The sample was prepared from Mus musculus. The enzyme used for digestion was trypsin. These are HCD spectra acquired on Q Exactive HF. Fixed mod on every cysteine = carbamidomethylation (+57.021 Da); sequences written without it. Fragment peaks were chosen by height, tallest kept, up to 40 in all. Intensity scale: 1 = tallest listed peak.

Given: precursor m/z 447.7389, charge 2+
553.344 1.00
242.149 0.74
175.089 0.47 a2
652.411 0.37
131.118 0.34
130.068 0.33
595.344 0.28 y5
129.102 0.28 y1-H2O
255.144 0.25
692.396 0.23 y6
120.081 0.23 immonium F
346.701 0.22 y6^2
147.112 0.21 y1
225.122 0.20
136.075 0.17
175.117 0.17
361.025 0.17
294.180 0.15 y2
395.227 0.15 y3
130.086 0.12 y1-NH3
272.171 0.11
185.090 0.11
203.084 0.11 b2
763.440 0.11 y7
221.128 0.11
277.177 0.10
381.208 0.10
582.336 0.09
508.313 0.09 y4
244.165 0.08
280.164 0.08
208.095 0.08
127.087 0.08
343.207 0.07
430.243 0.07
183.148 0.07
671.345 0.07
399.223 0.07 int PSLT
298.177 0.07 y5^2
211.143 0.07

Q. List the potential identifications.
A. MAPSLTFK (99%)

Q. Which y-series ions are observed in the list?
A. y1, y2, y3, y4, y5, y6 and y7.

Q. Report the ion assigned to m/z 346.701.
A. The peak at m/z 346.701 is y6^2: the last 6 residues (PSLTFK), charge 2+.